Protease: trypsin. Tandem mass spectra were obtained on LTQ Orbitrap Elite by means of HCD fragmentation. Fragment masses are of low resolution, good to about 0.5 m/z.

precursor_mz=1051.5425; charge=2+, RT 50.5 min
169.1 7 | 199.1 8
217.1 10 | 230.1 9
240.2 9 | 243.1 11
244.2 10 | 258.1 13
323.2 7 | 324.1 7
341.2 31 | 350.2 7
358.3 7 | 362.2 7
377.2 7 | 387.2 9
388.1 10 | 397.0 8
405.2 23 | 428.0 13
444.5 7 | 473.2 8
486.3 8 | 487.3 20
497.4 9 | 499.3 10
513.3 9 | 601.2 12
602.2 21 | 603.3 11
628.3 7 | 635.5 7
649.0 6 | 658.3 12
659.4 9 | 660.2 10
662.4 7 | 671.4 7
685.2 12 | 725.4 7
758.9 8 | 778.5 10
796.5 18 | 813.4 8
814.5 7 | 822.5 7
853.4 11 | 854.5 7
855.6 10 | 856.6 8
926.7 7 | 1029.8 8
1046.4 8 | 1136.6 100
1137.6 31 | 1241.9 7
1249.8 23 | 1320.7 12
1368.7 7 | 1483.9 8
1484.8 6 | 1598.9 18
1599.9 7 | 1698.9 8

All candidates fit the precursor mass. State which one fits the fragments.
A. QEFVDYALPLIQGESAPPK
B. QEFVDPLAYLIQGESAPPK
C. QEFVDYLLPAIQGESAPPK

The answer is A.

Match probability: 0.99
Identified fragments: y2 at 244.2, y3 at 341.2, y5 at 499.3, y6 at 628.3, y7 at 685.2, y8 at 813.4, y11 at 1136.6, y12 at 1249.8, y13 at 1320.7, y14 at 1483.9, y15 at 1598.9, b2 at 258.1, b3 at 405.2, b7 at 853.4, y3-H2O at 323.2, y3-NH3 at 324.1, b2-H2O at 240.2, b3-H2O at 387.2, b3-NH3 at 388.1, b4-H2O at 486.3, b4-NH3 at 487.3, b5-H2O at 601.2, b5-NH3 at 602.2, b9-NH3 at 1046.4, a2 at 230.1, a3 at 377.2, b5-NH3 13C at 603.3, b7 13C at 854.5, y11 13C at 1137.6, y14 13C at 1484.8, y15 13C at 1599.9